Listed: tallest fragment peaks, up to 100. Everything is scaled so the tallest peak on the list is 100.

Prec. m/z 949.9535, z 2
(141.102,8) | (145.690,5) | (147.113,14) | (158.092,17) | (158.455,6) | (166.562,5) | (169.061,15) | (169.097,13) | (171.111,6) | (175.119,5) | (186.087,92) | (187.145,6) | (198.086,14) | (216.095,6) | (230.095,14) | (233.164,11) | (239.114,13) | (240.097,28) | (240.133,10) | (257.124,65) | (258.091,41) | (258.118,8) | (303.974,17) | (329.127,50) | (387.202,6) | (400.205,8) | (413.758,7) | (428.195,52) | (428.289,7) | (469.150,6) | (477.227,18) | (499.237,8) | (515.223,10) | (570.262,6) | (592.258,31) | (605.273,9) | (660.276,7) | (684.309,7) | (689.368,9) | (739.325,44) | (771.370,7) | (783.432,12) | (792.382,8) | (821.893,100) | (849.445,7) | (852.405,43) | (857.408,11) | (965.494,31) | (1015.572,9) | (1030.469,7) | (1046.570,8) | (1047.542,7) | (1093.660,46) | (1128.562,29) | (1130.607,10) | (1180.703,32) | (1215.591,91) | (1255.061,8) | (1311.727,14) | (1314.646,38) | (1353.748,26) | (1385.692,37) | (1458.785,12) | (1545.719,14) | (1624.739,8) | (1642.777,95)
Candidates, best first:
1) NAAPC(cam)AVSYLLFDQSDK 0.99
Chemical formula: C83H127N21O28S | Calculated monoisotopic mass: 1897.8880 Da | Intensity explained: 73% | Bond coverage: 13 of 16 | Protein match: Cartilage-associated protein (CRTAP, E1BJ75) | Neutral mass: 1897.892 Da | Order taken from the database: N1-A2, Q14-D16
Annotation: 821.893 y14 2+ | 1642.777 y14 | 186.087 b2 | 1215.591 y10 | 257.124 b3 | 428.195 internal PC(cam)AV | 329.127 internal APC(cam) | 739.325 y6 | 852.405 y7 | 258.091 internal PC(cam) | 1314.646 y11 | 1385.692 y12 | 965.494 y8 | 592.258 y5 | 1128.562 y9 | 240.097 b3-NH3 | 477.227 y4 | 158.092 a2 | 169.061 b2-NH3 | 230.095 internal PC(cam)-CO | 1545.719 y13 | 147.113 y1 | 169.097 internal AP | 239.114 b3-H2O | 857.408 y15 2+ | 240.133 internal AAP | 141.102 internal AP-CO | 684.309 b7 | 1030.469 b10-NH3 | 171.111 internal AV

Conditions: Taxon: Bos taurus. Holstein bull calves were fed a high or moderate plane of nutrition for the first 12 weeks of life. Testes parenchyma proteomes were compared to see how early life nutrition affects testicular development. Conditions of this sample: material: testes parenchyma. Peptides were generated by digestion with trypsin. Instrument: Q Exactive, HCD.